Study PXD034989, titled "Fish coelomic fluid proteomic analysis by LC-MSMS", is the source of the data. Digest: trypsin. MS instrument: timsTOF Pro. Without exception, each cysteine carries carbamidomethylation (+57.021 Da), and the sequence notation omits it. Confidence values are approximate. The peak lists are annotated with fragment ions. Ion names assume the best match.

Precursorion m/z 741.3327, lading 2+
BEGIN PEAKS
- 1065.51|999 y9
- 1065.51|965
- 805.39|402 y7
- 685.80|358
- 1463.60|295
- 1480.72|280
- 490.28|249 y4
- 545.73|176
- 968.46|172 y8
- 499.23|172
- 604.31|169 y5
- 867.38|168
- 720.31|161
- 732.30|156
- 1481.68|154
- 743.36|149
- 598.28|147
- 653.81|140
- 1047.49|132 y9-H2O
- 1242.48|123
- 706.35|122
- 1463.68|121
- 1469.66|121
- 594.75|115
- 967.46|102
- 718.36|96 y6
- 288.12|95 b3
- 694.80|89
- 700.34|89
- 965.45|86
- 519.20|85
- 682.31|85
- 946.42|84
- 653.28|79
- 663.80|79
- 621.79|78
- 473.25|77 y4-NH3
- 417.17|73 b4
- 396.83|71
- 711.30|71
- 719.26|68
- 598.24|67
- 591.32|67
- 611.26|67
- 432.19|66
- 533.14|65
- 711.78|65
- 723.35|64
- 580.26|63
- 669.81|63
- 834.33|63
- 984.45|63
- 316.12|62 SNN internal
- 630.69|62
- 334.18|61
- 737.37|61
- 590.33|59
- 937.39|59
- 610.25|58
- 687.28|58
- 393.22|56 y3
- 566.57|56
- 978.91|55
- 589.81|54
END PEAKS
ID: SAEEPYSNNPAFR
P(correct): 99%
PTMs: none
Formula: C64H92N18O23
Explained intensity: 29%
Residues whose order the peaks leave open: S1-E3, A11-R13